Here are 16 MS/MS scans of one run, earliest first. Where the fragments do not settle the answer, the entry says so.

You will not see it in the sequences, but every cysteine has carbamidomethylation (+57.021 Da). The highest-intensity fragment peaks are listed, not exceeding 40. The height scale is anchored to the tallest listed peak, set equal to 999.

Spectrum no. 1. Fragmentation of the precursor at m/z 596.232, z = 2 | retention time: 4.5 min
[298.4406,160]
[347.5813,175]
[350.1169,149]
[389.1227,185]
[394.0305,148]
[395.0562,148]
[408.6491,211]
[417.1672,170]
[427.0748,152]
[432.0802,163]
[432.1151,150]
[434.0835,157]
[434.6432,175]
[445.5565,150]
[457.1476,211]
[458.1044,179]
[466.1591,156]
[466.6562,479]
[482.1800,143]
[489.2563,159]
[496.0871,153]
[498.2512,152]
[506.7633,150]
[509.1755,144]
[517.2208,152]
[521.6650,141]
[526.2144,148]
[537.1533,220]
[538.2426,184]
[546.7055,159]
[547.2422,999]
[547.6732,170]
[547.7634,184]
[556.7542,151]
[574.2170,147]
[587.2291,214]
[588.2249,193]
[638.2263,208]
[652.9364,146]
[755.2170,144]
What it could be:
1) S(ph)RSASS(ph)PSPR	speculative, 35%
2) SRS(ph)ASS(ph)PSPR	speculative, 15%
3) S(ph)RSASSPS(ph)PR	speculative, 10%
4) S(ph)RSAS(ph)SPSPR	speculative, 5%
5) other	speculative, 35%
The fragments leave the site open.
Identified fragments, assuming the first:
482.1800,b4
509.1755,b9^2+
547.2422,precursor-98^2+
587.2291,precursor-18^2+
638.2263,b6-98

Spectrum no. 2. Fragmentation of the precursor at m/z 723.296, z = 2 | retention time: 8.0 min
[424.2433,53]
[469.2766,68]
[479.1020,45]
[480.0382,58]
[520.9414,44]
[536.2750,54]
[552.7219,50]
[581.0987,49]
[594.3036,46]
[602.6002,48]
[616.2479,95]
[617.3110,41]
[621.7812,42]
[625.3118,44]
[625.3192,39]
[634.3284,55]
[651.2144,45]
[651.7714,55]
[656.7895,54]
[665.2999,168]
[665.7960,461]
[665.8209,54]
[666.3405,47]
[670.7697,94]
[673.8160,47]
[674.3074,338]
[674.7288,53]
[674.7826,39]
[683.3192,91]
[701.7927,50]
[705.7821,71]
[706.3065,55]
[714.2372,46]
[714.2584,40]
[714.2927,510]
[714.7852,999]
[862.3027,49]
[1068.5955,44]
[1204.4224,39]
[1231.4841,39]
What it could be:
1) QS(ph)PSRSSS(ph)PQPK	speculative, 30%
2) QSPS(ph)RSSS(ph)PQPK	speculative, 15%
3) QSPSRS(ph)SS(ph)PQPK	speculative, 10%
4) QS(ph)PSRSS(ph)SPQPK	speculative, 10%
5) other	speculative, 35%
The fragments leave the site open.
Identified fragments, assuming the first:
469.2766,y4
552.7219,b10-98^2+
625.3118,b6-98
625.3192,y6-98
674.3074,precursor-98^2+
714.2927,precursor-18^2+
714.7852,precursor-17^2+

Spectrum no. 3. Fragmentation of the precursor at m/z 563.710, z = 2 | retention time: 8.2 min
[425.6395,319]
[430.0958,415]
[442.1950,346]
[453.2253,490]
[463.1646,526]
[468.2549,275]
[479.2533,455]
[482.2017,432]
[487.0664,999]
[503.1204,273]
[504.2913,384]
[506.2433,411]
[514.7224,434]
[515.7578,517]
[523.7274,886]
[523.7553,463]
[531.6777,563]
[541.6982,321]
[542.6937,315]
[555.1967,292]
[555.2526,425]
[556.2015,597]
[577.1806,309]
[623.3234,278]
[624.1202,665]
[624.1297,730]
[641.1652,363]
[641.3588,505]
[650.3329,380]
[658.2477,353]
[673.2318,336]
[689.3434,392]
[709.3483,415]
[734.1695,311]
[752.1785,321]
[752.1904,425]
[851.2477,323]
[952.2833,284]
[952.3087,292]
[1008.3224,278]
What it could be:
1) Y(ph)Y(ph)HQVTR	firm, 99%
Formula: C44H65N13O18P2
Bonds covered: 6 of 6
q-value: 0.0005
Identified fragments:
442.1950,y6^2+
487.0664,b2
514.7224,precursor-98^2+
555.1967,precursor-17^2+
623.3234,y5-17
624.1297,b3
734.1695,b4-18
752.1785,b4
851.2477,b5
952.3087,b6

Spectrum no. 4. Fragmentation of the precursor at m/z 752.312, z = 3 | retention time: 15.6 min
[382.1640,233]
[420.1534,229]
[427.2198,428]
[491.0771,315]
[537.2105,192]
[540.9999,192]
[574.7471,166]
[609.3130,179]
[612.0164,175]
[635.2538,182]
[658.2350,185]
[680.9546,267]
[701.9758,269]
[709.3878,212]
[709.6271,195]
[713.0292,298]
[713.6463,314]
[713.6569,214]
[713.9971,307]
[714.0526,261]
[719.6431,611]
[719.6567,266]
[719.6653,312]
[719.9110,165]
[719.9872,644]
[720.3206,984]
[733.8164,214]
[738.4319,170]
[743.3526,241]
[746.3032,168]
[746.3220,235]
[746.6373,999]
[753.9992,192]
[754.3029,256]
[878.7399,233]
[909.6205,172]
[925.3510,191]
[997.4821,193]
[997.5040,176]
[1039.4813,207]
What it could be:
1) ESLSTHTS(ph)PSQS(ph)PNSVHGSR	speculative, 10%
2) ESLS(ph)THTSPSQS(ph)PNSVHGSR	speculative, 5%
3) ESLS(ph)THTS(ph)PSQSPNSVHGSR	speculative, 5%
4) ES(ph)LSTHTSPSQS(ph)PNSVHGSR	speculative, 5%
5) other	fair, 75%
The fragments leave the site open.
Identified fragments, assuming the first:
427.2198,y8^2+
574.7471,y10^2+
719.6567,precursor-98^3+
719.9872,precursor-98^3+ M+1
720.3206,precursor-98^3+ M+2
746.3032,precursor-18^3+
746.6373,precursor-17^3+

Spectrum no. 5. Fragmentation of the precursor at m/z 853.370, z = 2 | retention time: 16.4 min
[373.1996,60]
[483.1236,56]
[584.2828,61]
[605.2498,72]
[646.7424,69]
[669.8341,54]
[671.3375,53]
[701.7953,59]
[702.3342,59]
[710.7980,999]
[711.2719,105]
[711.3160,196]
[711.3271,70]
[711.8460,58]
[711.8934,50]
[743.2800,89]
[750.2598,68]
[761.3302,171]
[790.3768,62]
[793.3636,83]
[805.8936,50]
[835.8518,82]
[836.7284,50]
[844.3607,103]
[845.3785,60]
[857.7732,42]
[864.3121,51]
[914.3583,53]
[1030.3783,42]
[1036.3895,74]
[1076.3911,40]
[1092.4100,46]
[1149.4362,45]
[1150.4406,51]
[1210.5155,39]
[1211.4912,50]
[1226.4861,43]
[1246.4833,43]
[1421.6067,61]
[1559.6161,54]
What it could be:
1) GEVPGGSAHY(ph)GGPSPEK	firm, 98%
Formula: C70H105N20O28P
Bonds covered: 8 of 16
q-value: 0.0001
Identified fragments:
605.2498,y11^2+
671.3375,y7
701.7953,y14-18^2+
710.7980,y14^2+
844.3607,precursor-18^2+
914.3583,y8
1092.4100,b11
1149.4362,b12
1150.4406,b12 M+1
1246.4833,b13
1559.6161,b16

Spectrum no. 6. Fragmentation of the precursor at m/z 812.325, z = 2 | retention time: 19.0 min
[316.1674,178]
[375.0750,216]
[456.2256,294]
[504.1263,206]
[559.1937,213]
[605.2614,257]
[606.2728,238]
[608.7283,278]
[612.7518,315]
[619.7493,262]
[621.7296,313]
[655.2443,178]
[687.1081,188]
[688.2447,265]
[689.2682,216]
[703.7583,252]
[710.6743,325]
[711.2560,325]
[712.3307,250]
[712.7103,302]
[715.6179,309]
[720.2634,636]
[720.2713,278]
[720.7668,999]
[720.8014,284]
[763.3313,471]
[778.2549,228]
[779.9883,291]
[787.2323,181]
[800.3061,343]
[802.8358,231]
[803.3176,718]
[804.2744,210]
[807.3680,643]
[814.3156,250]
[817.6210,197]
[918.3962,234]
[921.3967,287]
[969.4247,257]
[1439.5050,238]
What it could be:
1) AIMY(ph)EETTY(ph)SKK	good, 95%
Formula: C65H104N14O28P2S
Bonds covered: 6 of 11
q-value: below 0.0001
Identified fragments:
316.1674,b3
559.1937,b4
605.2614,y4
688.2447,b5
711.2560,y10-18^2+
720.2634,y10^2+
720.7668,y10^2+ M+1
763.3313,precursor-98^2+
803.3176,precursor-18^2+
807.3680,y6
918.3962,y7-18
1439.5050,y10

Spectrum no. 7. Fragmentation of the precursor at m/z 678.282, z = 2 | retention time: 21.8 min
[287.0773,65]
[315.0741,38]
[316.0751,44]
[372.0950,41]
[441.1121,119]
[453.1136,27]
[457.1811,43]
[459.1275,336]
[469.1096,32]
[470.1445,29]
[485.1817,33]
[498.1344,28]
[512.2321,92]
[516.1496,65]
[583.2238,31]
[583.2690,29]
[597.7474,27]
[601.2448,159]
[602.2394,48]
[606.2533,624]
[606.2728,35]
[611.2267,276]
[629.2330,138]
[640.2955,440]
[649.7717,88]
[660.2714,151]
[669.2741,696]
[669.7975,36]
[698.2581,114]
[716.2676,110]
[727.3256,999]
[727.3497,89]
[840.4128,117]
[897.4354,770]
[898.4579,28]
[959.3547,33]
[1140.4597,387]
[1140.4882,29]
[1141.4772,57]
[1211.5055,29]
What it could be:
1) GSAY(ph)GLSGADSYK	firm, 99%
Formula: C55H83N14O24P
Bonds covered: 10 of 12
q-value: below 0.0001
Identified fragments:
287.0773,int AY(ph)-28
315.0741,int AY(ph)
372.0950,int AY(ph)G
441.1121,b4-18
459.1275,b4
485.1817,int AY(ph)GL
498.1344,b5-18
512.2321,y4
516.1496,b5
583.2690,y5
597.7474,y11-17^2+
606.2533,y11^2+
611.2267,b6-18
629.2330,b6
640.2955,y6
649.7717,y12^2+
669.2741,precursor-18^2+
698.2581,b7-18
716.2676,b7
727.3256,y7
840.4128,y8
897.4354,y9
959.3547,b10
1140.4597,y10
1211.5055,y11

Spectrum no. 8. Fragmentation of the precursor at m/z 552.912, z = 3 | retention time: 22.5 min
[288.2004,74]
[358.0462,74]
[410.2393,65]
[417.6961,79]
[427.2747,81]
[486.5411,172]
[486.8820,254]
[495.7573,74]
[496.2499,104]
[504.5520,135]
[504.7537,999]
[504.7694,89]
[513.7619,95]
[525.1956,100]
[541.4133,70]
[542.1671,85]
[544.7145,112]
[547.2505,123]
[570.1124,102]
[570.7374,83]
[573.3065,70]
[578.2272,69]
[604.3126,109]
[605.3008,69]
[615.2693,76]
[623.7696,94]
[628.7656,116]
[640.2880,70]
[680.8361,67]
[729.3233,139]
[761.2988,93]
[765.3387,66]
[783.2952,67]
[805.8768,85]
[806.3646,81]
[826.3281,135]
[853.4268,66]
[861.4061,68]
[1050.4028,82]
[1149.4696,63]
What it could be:
1) GAAPNVVY(ph)TY(ph)TGKR	tentative, 45%
2) other	tentative, 55%
Identified fragments:
623.7696,y9^2+
729.3233,y11^2+

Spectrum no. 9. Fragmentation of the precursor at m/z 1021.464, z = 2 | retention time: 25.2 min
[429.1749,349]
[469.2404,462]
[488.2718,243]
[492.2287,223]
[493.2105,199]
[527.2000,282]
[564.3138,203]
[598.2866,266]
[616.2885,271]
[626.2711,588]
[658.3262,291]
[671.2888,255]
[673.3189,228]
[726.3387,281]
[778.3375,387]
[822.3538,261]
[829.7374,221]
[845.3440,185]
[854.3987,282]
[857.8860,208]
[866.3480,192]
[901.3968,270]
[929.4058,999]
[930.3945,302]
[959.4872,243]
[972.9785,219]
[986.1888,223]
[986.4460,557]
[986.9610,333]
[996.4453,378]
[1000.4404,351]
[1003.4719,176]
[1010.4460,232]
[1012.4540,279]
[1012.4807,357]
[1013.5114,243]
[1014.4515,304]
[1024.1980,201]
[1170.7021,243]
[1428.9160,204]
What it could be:
1) AIGSASEGAQSSLQEVY(ph)HK	good, 90%
Formula: C83H133N24O34P
Bonds covered: 7 of 18
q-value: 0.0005
Identified fragments:
469.2404,b6-18
527.2000,y3
598.2866,b7-18
616.2885,b7
626.2711,y4
673.3189,b8
726.3387,b9-18
778.3375,y13^2+
854.3987,b10-18
866.3480,y6-17
929.4058,y17^2+
996.4453,y7
1012.4540,precursor-18^2+

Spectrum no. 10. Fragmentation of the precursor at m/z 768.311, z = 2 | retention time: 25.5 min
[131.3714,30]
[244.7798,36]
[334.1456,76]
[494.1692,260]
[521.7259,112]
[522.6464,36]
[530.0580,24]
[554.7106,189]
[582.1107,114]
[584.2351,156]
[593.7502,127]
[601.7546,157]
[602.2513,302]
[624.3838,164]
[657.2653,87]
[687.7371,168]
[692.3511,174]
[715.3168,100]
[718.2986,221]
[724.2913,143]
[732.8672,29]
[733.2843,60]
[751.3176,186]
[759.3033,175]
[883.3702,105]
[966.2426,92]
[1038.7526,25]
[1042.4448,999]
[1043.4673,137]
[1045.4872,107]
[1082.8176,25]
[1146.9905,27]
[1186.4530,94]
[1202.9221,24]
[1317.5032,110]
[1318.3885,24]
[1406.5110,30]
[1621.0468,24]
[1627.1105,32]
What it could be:
1) AFDCPETEY(ph)PVK	good, 90%
Formula: C65H95N14O25PS
Bonds covered: 2 of 11
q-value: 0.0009
Identified fragments:
494.1692,b4
521.7259,y8^2+
759.3033,precursor-18^2+
1042.4448,y8
1317.5032,y10

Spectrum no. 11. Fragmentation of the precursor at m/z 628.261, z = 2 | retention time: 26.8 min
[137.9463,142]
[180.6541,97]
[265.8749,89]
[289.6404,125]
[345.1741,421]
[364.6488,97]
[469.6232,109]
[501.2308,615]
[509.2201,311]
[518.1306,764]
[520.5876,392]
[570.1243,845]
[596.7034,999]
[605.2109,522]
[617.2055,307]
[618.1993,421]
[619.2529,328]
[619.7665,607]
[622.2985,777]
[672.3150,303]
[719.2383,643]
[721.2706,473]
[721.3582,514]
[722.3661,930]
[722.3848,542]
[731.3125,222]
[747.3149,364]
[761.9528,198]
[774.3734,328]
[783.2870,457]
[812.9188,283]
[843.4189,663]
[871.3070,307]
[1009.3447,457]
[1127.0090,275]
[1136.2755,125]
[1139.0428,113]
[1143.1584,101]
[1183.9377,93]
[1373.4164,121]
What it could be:
1) QY(ph)YVLCSSR	tentative, 45%
2) QYY(ph)VLCSSR	tentative, 45%
The fragments leave the site open.
Identified fragments, assuming the first:
509.2201,y4
518.1306,b3-17
617.2055,b4-17
619.2529,precursor-18^2+
622.2985,y5
721.3582,y6
747.3149,b5

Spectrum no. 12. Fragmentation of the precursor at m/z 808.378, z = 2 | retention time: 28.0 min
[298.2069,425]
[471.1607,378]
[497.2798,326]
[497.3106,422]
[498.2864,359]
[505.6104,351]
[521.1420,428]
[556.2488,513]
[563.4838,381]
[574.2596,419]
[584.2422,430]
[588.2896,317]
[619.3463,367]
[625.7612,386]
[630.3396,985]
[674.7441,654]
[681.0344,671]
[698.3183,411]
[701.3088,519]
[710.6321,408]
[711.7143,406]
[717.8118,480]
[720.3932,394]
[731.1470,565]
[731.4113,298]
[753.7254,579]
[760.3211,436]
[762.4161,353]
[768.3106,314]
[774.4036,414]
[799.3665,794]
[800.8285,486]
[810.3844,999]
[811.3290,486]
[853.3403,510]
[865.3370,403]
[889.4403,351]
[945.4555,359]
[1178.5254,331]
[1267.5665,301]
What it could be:
1) IY(ph)NISGNGSPLADSK	good, 90%
Formula: C66H107N18O27P
Bonds covered: 6 of 14
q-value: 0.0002
Identified fragments:
471.1607,b3
556.2488,a4
584.2422,b4
630.3396,y6
774.4036,y8
799.3665,precursor-18^2+
945.4555,y10
1178.5254,b11-18
1267.5665,b12

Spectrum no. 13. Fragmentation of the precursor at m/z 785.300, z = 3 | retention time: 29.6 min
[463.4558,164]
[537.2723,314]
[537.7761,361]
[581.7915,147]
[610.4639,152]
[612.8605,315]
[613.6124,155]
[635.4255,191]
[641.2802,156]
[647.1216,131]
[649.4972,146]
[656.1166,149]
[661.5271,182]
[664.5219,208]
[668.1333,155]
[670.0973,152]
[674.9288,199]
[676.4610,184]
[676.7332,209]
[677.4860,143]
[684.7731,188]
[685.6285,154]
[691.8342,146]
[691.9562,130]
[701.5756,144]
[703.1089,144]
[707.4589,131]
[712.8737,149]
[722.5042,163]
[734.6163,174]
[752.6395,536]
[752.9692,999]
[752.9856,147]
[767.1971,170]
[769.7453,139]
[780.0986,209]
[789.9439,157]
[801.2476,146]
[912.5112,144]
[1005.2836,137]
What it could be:
1) S(ph)DSES(ph)EEEDLPVGEEVCKR	speculative, 25%
2) S(ph)DS(ph)ESEEEDLPVGEEVCKR	speculative, 20%
3) SDS(ph)ES(ph)EEEDLPVGEEVCKR	speculative, 10%
4) other	tentative, 45%
The fragments leave the site open.
Identified fragments, assuming the first:
537.2723,y9^2+
537.7761,y9^2+ M+1
752.6395,precursor-98^3+
752.9692,precursor-98^3+ M+1

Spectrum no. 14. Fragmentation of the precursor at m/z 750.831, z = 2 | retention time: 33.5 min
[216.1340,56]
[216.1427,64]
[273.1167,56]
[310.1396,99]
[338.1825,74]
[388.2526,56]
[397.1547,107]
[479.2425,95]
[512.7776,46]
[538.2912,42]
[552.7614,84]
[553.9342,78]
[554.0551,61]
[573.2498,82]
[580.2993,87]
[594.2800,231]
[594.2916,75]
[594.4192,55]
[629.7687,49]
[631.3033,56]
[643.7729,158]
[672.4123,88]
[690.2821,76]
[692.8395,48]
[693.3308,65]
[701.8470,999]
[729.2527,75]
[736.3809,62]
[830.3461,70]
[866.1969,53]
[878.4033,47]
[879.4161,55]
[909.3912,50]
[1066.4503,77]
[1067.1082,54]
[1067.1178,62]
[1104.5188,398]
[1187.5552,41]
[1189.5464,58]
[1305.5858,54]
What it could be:
1) SKT(ph)PEIY(ph)LAYR	good, 85%
2) other	speculative, 15%
Formula: C62H99N15O24P2
Bonds covered: 4 of 10
Identified fragments:
216.1340,b2
338.1825,y2
397.1547,b3
552.7614,y8^2+
594.2800,y9-98^2+
701.8470,precursor-98^2+
878.4033,y6
1104.5188,y8
1187.5552,y9-98

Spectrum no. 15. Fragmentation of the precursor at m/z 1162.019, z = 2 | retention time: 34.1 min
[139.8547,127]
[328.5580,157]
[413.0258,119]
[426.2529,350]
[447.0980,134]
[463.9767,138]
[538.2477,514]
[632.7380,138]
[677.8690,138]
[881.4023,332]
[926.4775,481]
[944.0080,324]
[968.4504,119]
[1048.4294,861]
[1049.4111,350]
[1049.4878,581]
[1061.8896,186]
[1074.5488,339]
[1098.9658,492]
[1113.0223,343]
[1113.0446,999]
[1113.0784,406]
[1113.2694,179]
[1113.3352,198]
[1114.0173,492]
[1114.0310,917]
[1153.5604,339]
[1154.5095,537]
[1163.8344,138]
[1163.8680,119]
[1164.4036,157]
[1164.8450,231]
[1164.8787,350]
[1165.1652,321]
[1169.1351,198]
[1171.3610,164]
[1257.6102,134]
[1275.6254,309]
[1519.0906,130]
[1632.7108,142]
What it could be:
1) RLSS(ph)AS(ph)TGKPPLSVEDDFEK	tentative, 40%
2) RLSS(ph)AST(ph)GKPPLSVEDDFEK	speculative, 20%
3) RLS(ph)SAS(ph)TGKPPLSVEDDFEK	speculative, 10%
4) RLS(ph)S(ph)ASTGKPPLSVEDDFEK	speculative, 5%
5) other	speculative, 25%
The fragments leave the site open.
Identified fragments, assuming the first:
426.2529,b4-98
538.2477,y4
881.4023,y7
1048.4294,b9
1113.0223,precursor-98^2+
1257.6102,b12-98
1275.6254,y11

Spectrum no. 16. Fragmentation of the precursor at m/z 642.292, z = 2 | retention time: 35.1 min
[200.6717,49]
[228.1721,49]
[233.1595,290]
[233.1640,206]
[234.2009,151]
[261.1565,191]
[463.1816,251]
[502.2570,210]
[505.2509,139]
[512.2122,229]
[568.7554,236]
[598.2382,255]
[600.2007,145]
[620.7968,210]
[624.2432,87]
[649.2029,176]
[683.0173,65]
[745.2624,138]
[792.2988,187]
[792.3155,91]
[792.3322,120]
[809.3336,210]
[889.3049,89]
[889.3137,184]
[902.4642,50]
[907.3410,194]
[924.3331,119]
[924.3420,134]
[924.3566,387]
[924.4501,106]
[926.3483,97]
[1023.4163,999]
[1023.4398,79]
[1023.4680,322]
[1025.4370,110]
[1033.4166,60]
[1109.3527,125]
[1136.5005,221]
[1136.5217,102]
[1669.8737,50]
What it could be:
1) FLVDQGY(ph)SFK	firm, 99%
Formula: C58H83N12O19P
Bonds covered: 4 of 9
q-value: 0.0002
Identified fragments:
233.1640,a2
261.1565,b2
512.2122,y8^2+
568.7554,y9^2+
624.2432,y4
792.2988,y6-17
924.3566,y7
1023.4163,y8
1136.5005,y9

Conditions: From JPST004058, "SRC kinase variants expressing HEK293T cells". Species of origin: Homo sapiens. Sample details: strain: HEK293T; material: cell lysate; extract: TiO2 phosphopeptide enrichment. Digestion: trypsin.